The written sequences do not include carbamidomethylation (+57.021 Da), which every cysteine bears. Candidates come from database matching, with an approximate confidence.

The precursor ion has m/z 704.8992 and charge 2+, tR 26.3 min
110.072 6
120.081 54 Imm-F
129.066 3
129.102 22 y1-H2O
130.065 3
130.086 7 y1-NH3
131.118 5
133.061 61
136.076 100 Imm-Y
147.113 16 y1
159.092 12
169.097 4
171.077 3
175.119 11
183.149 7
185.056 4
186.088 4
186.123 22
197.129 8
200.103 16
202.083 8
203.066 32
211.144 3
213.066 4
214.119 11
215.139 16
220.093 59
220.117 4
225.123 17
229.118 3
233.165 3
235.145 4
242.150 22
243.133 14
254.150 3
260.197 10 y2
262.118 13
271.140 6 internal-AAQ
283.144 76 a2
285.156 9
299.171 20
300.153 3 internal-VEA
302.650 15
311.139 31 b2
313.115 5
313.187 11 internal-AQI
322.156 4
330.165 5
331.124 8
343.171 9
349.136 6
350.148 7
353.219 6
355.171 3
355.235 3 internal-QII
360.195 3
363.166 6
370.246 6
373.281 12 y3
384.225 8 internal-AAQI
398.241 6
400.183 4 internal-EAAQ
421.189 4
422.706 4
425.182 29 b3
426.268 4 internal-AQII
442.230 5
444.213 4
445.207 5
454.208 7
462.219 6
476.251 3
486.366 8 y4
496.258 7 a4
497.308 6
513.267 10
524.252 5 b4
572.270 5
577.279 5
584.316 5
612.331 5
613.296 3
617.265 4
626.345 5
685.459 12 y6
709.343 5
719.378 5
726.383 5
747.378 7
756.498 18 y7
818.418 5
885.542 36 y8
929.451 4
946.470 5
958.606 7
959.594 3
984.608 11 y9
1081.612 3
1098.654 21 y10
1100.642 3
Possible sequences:
* YFNVEAAQIIIK | 0.99
Modifications: none
Molecular formula: C67H105N15O18
Mass error: +5.4 ppm
Matched intensity: 45%
Backbone bonds with an ion: 9 of 11
Protein: phosphoglucomutase (alpha-D-glucose-1,6-bisphosphate-dependent) (LOC100838190, A0A0Q3JDL9)
Position in protein: 104-115
Protein's organism: Brachypodium distachyon
Neutral mass: 1407.784 Da
Residues whose order the peaks leave open: Y1-F2, A7-Q8
Probable co-eluting peptide: IQGVWYAQLESN, charge 2, m/z 704.35; its peaks: 133.061: y1; 220.093: y2; 242.150: b2; 299.171: b3; 349.136: y3; 398.241: b4; 462.219: y4; 584.316: b5; 747.378: b6; 818.418: b7

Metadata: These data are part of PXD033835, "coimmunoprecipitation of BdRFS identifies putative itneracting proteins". The sample was taken from Brachypodium distachyon. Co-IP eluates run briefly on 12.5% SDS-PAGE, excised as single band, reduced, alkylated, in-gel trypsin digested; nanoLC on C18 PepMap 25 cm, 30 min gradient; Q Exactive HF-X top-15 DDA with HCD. Experimental condition: material: leaf; health: healthy; extract: co-immunoprecipitation eluate, in-gel trypsin digest. Proteins were proteolysed with trypsin. MS/MS fragmentation: HCD.